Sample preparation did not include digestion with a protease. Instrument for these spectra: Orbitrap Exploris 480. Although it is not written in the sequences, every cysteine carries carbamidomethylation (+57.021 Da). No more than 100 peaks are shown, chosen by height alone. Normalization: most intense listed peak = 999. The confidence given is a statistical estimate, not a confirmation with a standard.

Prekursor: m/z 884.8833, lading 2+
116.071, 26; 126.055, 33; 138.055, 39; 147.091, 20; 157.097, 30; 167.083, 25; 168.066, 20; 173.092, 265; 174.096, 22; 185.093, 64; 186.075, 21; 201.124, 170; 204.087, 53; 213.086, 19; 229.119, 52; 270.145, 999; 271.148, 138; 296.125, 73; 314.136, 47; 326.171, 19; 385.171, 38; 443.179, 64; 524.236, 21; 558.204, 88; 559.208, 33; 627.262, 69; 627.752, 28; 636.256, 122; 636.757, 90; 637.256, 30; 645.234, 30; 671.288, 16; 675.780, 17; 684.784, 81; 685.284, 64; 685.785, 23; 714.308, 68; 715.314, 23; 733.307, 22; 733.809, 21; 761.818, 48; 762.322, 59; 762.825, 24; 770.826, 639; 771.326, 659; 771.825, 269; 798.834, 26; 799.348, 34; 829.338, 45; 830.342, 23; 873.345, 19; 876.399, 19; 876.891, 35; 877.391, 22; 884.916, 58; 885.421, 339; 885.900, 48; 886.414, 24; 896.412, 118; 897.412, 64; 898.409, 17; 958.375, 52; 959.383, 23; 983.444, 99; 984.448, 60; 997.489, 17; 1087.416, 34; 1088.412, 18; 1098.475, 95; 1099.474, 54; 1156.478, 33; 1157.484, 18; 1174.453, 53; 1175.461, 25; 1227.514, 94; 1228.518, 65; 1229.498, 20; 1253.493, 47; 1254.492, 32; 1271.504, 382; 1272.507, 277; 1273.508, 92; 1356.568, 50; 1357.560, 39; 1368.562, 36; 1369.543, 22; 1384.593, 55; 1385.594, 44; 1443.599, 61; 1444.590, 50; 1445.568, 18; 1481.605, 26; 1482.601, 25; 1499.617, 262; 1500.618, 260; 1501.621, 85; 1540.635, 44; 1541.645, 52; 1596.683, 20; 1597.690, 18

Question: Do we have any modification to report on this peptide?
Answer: None to report.

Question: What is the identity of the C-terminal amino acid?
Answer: G = glycine.

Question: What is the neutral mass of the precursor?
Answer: Evaluating 2 × (m/z − 1.00728) gives 1767.752 Da.

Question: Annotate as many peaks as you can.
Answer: 173.092 is y2 +PG, 270.145 is y3 +P, 385.171 is y4 +D, 799.348 is y7 +REE, 896.412 is y8 +P, 983.444 is y9 +S, 1098.475 is y10 +D, 1227.514 is y11 +E, 1356.568 is y12 +E, 1443.599 is y13 +S, 1540.635 is y14 +P, 770.826 is y14++, 229.119 is b2 +DL, 326.171 is b3 +P, 671.288 is b6 +SEE, 873.345 is b8 +DS, 1384.593 is b12, 1499.617 is b13 +D, 1596.683 is b14 +P, 798.834 is b14++, 761.818 is y14-H2O++, 762.322 is y14-NH3++, 524.236 is b5-H2O, 1481.605 is b13-H2O, 201.124 is a2, 157.097 is internal PS-CO, 167.083 is internal PS-H2O, 185.093 is internal PS, 213.086 is internal DP, 296.125 is internal PSE-H2O, 314.136 is internal PSE, 443.179 is internal PSEE, 558.204 is internal PSEED, 645.234 is internal PSEEDS, 174.096 is y2 isotope, 271.148 is y3 isotope, 559.208 is internal PSEED isotope, 762.825 is y14-NH3++ isotope, 771.326 is y14++ isotope, 771.825 is y14++ 2nd isotope, 897.412 is y8 isotope, 898.409 is y8 2nd isotope, 984.448 is y9 isotope, 1099.474 is y10 isotope, 1228.518 is y11 isotope, 1357.560 is y12 isotope, 1385.594 is b12 isotope, 1482.601 is b13-H2O isotope, 1500.618 is b13 isotope, 1501.621 is b13 2nd isotope, 1541.645 is y14 isotope, 1597.690 is b14 isotope

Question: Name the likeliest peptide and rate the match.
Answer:
#1 DLPSEEDSPREEDPPG 99%

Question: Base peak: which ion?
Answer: The annotation at m/z 270.145 is y3, which stands for the last 3 residues (PPG), charge 1+.

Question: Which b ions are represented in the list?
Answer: b2, b3, b6, b8, b12, b13 and b14.

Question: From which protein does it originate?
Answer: Carbonic anhydrase 9 (CA9, Q16790), residues 64 to 79.